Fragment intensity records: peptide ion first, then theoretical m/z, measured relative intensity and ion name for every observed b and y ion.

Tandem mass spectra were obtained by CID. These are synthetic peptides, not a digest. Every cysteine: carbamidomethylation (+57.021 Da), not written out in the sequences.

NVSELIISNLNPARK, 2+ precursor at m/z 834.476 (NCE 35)
<peaks>
1. 1012.5898: 100 <y9>
2. 899.5057: 96 <y8>
3. 1125.6738: 44 <y10>
4. 471.3038: 44 <y4>
5. 727.9199: 41 <y13++>
6. 812.4737: 40 <y7>
7. 585.3467: 31 <y5>
8. 656.3614: 31 <b6>
9. 769.4454: 24 <b7>
10. 543.2773: 22 <b5>
11. 1083.6045: 20 <b10>
12. 698.4308: 19 <y6>
13. 1238.7579: 16 <y11>
14. 1454.8325: 13 <y13>
15. 684.4039: 10 <y12++>
16. 1197.6473: 9 <b11>
17. 777.4541: 9 <y14++>
18. 619.8826: 8 <y11++>
19. 430.1932: 7 <b4>
20. 1521.8384: 6 <b14>
21. 761.4229: 6 <b14++>
22. 1367.8005: 4 <y12>
23. 970.5204: 4 <b9>
24. 856.4775: 3 <b8>
25. 563.3406: 2 <y10++>
26. 303.2139: 2 <y2>
27. 374.2510: 2 <y3>
28. 506.7986: 1 <y9++>
29. 301.1506: 1 <b3>
30. 1365.7373: 1 <b13>
31. 1294.7002: 1 <b12>
32. 450.2565: 1 <y8++>
</peaks>

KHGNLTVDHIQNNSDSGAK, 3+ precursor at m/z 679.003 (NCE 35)
<peaks>
1. 837.4031: 100 <b15++>
2. 643.2920: 75 <y12++>
3. 585.7785: 57 <y11++>
4. 558.3015: 50 <b10++>
5. 362.2034: 47 <y4>
6. 920.4068: 45 <y9>
7. 944.9484: 40 <b18++>
8. 622.3307: 36 <b11++>
9. 501.7594: 29 <b9++>
10. 792.3483: 25 <y8>
11. 651.3573: 18 <b6>
12. 865.4526: 17 <b8>
13. 1033.4908: 15 <y10>
14. 564.2624: 14 <y6>
15. 1002.5115: 13 <b9>
16. 517.2491: 12 <y10++>
17. 743.3500: 12 <y14++>
18. 550.3096: 8 <b5>
19. 736.3737: 8 <b13++>
20. 880.9192: 8 <b16++>
21. 909.4299: 8 <b17++>
22. 266.1612: 7 <b2>
23. 1170.5498: 6 <y11>
24. 799.8921: 5 <y15++>
25. 750.4257: 5 <b7>
26. 692.8262: 4 <y13++>
27. 477.2303: 4 <y5>
28. 275.1714: 3 <y3>
29. 275.6584: 3 <b5++>
30. 1115.5956: 3 <b10>
31. 396.6778: 3 <y8++>
32. 433.2299: 2 <b8++>
33. 239.1188: 1 <y5++>
34. 323.1826: 1 <b3>
35. 218.1499: 1 <y2>
36. 326.1823: 1 <b6++>
37. 1712.8198: 1 <y16>
38. 1285.5768: 1 <y12>
39. 375.7165: 1 <b7++>
40. 1243.6542: 1 <b11>
</peaks>

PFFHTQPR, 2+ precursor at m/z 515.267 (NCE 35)
<peaks>
1. 785.4053: 100 <y6>
2. 501.2780: 75 <y4>
3. 638.3369: 75 <y5>
4. 393.2063: 56 <y6++>
5. 466.7405: 45 <y7++>
6. 245.1284: 45 <b2>
7. 392.1969: 28 <b3>
8. 272.1717: 24 <y2>
9. 400.2303: 21 <y3>
10. 758.3621: 17 <b6>
11. 529.2558: 15 <b4>
12. 319.6721: 11 <y5++>
13. 630.3035: 8 <b5>
14. 932.4737: 8 <y7>
15. 175.1190: 4 <y1>
16. 251.1426: 2 <y4++>
17. 855.4148: 1 <b7>
18. 428.2110: 1 <b7++>
19. 379.6847: 1 <b6++>
20. 265.1315: 1 <b4++>
</peaks>

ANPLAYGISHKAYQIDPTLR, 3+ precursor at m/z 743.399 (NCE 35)
<peaks>
1. 486.3035: 100 <y4>
2. 881.4678: 99 <y15++>
3. 1022.0547: 98 <y18++>
4. 916.9863: 98 <y16++>
5. 799.9361: 90 <y14++>
6. 800.4301: 90 <b8>
7. 871.9467: 78 <b16++>
8. 714.4145: 61 <y6>
9. 714.8834: 61 <y12++>
10. 601.3304: 28 <y5>
11. 693.8619: 25 <b13++>
12. 842.4730: 19 <y7>
13. 1005.5364: 18 <y8>
14. 612.3302: 17 <b12++>
15. 630.3246: 17 <b6>
16. 814.4332: 17 <b15++>
17. 757.8912: 14 <b14++>
18. 771.4254: 14 <y13++>
19. 1076.5735: 13 <y9>
20. 671.3673: 13 <y11++>
21. 602.8379: 13 <y10++>
22. 467.2613: 12 <b5>
23. 396.2242: 11 <b4>
24. 687.3461: 11 <b7>
25. 1024.5210: 8 <b10>
26. 970.9969: 7 <b18++>
27. 887.4622: 5 <b9>
28. 1223.6531: 5 <b12>
29. 288.2030: 5 <y2>
30. 503.2718: 4 <y8++>
31. 920.4730: 4 <b17++>
32. 283.1401: 3 <b3>
33. 1204.6685: 3 <y10>
34. 389.2507: 3 <y3>
35. 301.1689: 2 <y5++>
36. 243.6554: 2 <y4++>
37. 512.7642: 2 <b10++>
38. 1152.6160: 1 <b11>
39. 538.7904: 1 <y9++>
40. 1386.7164: 1 <b13>
</peaks>

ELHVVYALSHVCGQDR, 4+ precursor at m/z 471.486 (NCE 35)
<peaks>
1. 571.7722: 100 <y10++>
2. 536.2537: 100 <y9++>
3. 479.7116: 55 <y8++>
4. 435.8717: 33 <y11+++>
5. 436.1956: 33 <y7++>
6. 357.8382: 28 <y9+++>
7. 653.3038: 27 <y11++>
8. 381.5172: 15 <y10+++>
9. 289.6685: 3 <b5++>
10. 290.1459: 3 <y2>
11. 406.7187: 3 <b7++>
12. 578.3297: 2 <b5>
13. 635.2566: 2 <y5>
14. 367.6661: 2 <y6++>
15. 734.3250: 2 <y6>
16. 371.2001: 2 <b6++>
17. 547.6036: 2 <y14+++>
18. 175.1190: 1 <y1>
19. 318.1319: 1 <y5++>
20. 479.2613: 1 <b4>
21. 383.8732: 1 <b10+++>
22. 475.2259: 1 <y4>
23. 418.2045: 1 <y3>
24. 741.3930: 1 <b6>
25. 624.8404: 1 <b11++>
26. 812.4301: 1 <b7>
27. 570.2753: 1 <b15+++>
28. 575.3062: 1 <b10++>
29. 380.1928: 1 <b3>
30. 240.1343: 1 <b4++>
31. 585.2983: 1 <y15+++>
32. 752.3723: 1 <y13++>
33. 531.9329: 1 <b14+++>
34. 291.1328: 1 <y7+++>
35. 320.1435: 1 <y8+++>
36. 797.3958: 1 <b14++>
37. 489.2467: 1 <b13+++>
38. 501.9173: 1 <y13+++>
39. 238.1166: 1 <y4++>
40. 243.1339: 1 <b2>
41. 702.8381: 1 <y12++>
42. 820.9017: 1 <y14++>
</peaks>

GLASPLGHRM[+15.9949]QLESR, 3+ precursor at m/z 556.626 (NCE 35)
<peaks>
1. 749.3832: 100 <y13++>
2. 670.3486: 57 <y11++>
3. 713.8646: 41 <y12++>
4. 703.8641: 24 <b13++>
5. 262.1510: 10 <y2>
6. 565.2802: 8 <y9++>
7. 539.3188: 7 <b6>
8. 621.8222: 6 <y10++>
9. 536.7695: 5 <y8++>
10. 329.1819: 5 <b4>
11. 426.2347: 5 <b5>
12. 468.2400: 4 <y7++>
13. 171.1128: 4 <b2>
14. 242.1499: 4 <b3>
15. 639.3428: 3 <b12++>
16. 518.7715: 2 <b10++>
17. 504.2776: 2 <y4>
18. 733.3992: 1 <b8>
19. 445.2538: 1 <b9++>
20. 582.8008: 1 <b11++>
21. 391.1936: 1 <y3>
22. 779.3716: 1 <y6>
23. 747.3801: 1 <b14++>
24. 632.3362: 1 <y5>
25. 175.1190: 1 <y1>
26. 596.3402: 1 <b7>
27. 390.1895: 1 <y6++>
28. 889.5002: 1 <b9>
29. 805.9252: 1 <y14++>
30. 367.2032: 1 <b8++>
31. 1129.5531: 1 <y9>
32. 1277.6783: 1 <b12>
33. 196.1004: 1 <y3++>
34. 935.4727: 1 <y7>
35. 1164.5942: 1 <b11>
</peaks>